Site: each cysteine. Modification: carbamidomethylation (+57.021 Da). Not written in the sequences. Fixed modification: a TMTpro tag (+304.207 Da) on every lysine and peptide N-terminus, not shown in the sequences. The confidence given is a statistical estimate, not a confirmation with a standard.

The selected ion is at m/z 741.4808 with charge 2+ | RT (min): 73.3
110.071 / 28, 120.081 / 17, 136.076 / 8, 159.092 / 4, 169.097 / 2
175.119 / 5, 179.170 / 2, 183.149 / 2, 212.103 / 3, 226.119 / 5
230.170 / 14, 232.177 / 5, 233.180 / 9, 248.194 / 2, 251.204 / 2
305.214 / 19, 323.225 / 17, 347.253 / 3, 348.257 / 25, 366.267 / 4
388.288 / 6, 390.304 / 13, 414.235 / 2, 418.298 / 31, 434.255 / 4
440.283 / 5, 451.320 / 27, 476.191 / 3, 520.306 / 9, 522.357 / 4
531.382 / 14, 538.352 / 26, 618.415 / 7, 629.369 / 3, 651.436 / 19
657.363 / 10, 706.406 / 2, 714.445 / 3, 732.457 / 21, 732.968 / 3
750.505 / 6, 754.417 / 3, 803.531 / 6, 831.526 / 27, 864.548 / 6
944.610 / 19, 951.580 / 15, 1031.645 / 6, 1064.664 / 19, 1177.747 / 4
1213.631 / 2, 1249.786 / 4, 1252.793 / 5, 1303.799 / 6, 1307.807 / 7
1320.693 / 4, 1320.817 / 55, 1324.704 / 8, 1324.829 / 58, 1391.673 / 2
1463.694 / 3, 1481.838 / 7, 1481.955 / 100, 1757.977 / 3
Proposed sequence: ILSNVISK (prob. 0.99)
Formula: C55[13C]14H122N12[15N]4O18
Calculated mass: 1480.9474 Da
Matched intensity: 51%
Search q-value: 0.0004
Annotated peaks:
intact tag	305.214
a1	390.304
int. LSNV	414.235
b1	418.298
y1	451.320
b2	531.382
y2	538.352
b3	618.415
y3	651.436
b4-H2O	714.445
b4	732.457
parent-NH3²⁺	732.968
y4	750.505
a5	803.531
b5	831.526
y5	864.548
b6	944.610
y6	951.580
b7	1031.645
y7	1064.664
parent	1481.955

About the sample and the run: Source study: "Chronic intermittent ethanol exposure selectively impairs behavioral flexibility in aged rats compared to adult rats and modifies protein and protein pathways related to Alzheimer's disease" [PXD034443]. Source organism: Rattus norvegicus. Sample details: material: hippocampus; time: aged (70 weeks old at start); tmt mix: ethanol gavage and water gavage rats; fraction: 23. Enzyme: trypsin. MS used: Q Exactive HF.